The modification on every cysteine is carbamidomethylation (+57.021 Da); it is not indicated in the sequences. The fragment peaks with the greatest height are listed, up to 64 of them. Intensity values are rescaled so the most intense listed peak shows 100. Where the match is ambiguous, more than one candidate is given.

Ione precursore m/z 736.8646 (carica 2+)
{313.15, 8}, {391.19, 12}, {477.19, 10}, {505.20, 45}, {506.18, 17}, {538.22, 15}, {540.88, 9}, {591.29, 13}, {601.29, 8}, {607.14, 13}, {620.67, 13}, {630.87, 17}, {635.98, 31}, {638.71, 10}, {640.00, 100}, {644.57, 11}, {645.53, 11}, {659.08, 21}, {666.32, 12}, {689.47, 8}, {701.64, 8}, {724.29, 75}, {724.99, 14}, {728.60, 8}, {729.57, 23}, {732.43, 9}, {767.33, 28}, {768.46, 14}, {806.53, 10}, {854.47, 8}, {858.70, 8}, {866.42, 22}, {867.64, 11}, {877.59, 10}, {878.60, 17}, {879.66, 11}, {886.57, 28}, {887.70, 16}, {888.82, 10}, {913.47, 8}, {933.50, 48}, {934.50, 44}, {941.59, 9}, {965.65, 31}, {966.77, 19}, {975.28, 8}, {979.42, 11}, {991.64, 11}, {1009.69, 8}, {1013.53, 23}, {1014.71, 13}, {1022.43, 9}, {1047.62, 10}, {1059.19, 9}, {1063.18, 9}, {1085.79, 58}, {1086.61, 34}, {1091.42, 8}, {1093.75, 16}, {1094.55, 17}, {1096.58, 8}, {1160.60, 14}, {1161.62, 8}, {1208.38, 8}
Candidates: {"ALQM[Oxidation]FVTQFTDR": "strong, 90%"}
PTMs: oxidation on M4
Elemental formula: C65H101N17O20S
Calculated monoisotopic mass: 1471.7130 Da
Precursor error: +1.2 ppm
Share of listed intensity explained: 18%
Cleavages seen: 7 of 11
Protein's organism: Homo sapiens
Measured neutral mass: 1471.715 Da
Peak identities: 635.98 = y10-H2O++; 767.33 = y6+; 1013.53 = y8+; 866.42 = y7+; 538.22 = y4+; 768.46 = y6+ M+1; 1160.60 = y9+; 607.14 = b5+; 1014.71 = y8+ M+1; 391.19 = y3+; 666.32 = y5+; 1161.62 = y9+ M+1; 313.15 = b3+

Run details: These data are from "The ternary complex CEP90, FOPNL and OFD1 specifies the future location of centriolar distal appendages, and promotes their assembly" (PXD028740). Sample origin: Homo sapiens. Cleavage enzyme: trypsin. Acquisition: CID on Orbitrap Fusion. MS2 resolution: low (0.5 m/z tolerance).